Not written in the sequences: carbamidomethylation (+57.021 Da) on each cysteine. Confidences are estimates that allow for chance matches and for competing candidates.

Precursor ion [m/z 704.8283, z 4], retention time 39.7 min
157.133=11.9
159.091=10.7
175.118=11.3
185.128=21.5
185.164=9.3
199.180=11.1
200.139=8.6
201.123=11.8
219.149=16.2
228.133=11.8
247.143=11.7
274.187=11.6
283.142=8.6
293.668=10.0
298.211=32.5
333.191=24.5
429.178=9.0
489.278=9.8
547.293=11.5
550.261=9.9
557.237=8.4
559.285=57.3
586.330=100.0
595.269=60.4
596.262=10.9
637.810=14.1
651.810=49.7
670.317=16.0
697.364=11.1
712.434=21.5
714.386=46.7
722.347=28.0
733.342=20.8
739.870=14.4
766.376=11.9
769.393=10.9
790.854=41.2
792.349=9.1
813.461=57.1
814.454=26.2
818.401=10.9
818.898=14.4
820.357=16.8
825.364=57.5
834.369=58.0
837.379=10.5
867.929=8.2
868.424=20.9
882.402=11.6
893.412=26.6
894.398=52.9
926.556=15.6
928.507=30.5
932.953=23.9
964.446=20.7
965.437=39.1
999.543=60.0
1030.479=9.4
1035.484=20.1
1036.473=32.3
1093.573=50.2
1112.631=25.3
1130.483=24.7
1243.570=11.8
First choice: IGGANHSHATQDLYDSIAAGN[Deamidated]YPEWK
Match confidence: probable, 95%
Mods: deamidation on N21 | Molecular formula: C124H178N34O42 | Theoretical neutral mass: 2815.2838 Da | Precursor mass error: +0.1 ppm | Backbone bonds with an ion: 13 of 25 | Neutral mass: 2815.284 Da
Explained peaks: 333.191 [y(2)] | 559.285 [y(4)] | 722.347 [y(5)] | 837.379 [y(6)] | 894.398 [y(7)] | 965.437 [y(8)] | 1036.473 [y(9)] | 228.133 [b(3)] | 595.269 [b(12)^2] | 651.810 [b(13)^2] | 733.342 [b(14)^2] | 790.854 [b(15)^2] | 834.369 [b(16)^2] | 825.364 [b(16)-H2O^2] | 882.402 [b(17)-NH3^2] | 200.139 [a(3)] | 159.091 [imm(W)]

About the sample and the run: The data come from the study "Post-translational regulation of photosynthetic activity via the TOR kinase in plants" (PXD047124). Sample species: Nicotiana benthamiana. Experimental condition: material: leaf; treatment: vehicle (DMSO). Digestion was done with trypsin. Instrument used: Q Exactive. Fragmentation used: HCD.